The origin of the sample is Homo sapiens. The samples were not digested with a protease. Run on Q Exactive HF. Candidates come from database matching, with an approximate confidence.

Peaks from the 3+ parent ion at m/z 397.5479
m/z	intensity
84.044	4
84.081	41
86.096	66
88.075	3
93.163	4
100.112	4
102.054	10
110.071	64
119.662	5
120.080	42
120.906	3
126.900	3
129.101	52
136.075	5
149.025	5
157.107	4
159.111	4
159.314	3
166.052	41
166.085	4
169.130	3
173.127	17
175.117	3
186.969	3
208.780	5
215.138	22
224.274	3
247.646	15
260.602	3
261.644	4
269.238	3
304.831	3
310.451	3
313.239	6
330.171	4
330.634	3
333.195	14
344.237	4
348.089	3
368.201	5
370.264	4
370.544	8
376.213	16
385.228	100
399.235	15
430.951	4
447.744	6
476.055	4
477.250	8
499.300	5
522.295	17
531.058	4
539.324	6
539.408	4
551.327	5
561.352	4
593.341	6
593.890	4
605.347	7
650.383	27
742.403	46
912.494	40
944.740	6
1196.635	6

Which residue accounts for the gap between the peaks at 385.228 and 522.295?
That is a gap of 137.067, so it matches histidine (H) (residue mass 137.059).

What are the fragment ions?
166.052 y_1; 385.228 b_3; 522.295 b_4; 261.644 b_4 2+; 650.383 b_5; 399.235 b_6 2+; 912.494 b_7; 330.171 y_3-CH4SO; 477.250 y_4-CH4SO; 605.347 y_5-CH4SO; 742.403 y_6-CH4SO; 368.201 b_3-NH3; 447.744 b_7-H2O 2+; 376.213 parent-CH4SO 3+; 84.081 imm K-NH3; 86.096 imm L/I; 110.071 imm H; 120.080 imm F

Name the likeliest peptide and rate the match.
RLDHKFDLM[Oxidation], probability 0.99

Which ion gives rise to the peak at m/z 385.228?
The ion at m/z 385.228 is b_3, corresponding to the first 3 residues (RLD), charge 1+.

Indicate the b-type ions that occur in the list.
b3, b4, b5, b6 and b7.

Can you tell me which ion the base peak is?
The peak at m/z 385.228 belongs to b_3, i.e. the first 3 residues (RLD), charge 1+.

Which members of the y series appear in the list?
y1.